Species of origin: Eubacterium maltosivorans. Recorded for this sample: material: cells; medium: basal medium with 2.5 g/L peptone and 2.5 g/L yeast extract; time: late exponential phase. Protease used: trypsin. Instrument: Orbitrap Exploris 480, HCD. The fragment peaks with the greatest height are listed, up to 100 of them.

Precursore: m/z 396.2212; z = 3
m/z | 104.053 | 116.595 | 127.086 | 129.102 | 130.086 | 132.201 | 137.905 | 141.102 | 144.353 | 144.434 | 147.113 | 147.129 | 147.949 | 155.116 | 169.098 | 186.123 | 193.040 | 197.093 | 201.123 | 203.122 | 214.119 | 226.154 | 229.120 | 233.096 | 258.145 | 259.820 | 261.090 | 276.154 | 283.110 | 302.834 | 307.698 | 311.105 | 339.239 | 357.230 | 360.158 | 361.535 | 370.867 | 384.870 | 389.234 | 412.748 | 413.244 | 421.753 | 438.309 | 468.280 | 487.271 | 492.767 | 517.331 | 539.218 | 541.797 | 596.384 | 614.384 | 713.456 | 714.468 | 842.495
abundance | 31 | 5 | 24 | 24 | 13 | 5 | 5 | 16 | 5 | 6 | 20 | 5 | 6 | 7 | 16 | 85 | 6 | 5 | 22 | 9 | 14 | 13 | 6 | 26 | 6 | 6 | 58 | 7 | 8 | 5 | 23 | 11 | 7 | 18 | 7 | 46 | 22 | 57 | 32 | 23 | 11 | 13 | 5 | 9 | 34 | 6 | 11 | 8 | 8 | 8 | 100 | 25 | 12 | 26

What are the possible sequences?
{"NVMEVPKLEK": "99%"}

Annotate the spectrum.
Imm-M	104.053
y1-H2O	129.102
y1-NH3	130.086
y1	147.113
a2	186.123
b2-NH3	197.093
EV-CO internal	201.123
b2	214.119
PK internal	226.154
EV internal	229.120
ME-CO internal	233.096
y2-H2O	258.145
ME internal	261.090
y2	276.154
y5 2+	307.698
PKL internal	339.239
y6 2+	357.230
VME internal	360.158
y3	389.234
y7-H2O 2+	412.748
y7-NH3 2+	413.244
y7 2+	421.753
VPKL internal	438.309
PKLE internal	468.280
y8 2+	487.271
y4	517.331
y5-H2O	596.384
y5	614.384
y6	713.456
y7	842.495

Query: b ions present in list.
b2.

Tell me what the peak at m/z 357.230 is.
m/z 357.230 is assigned as y6 2+, that is, the last 6 residues (VPKLEK), charge 2+.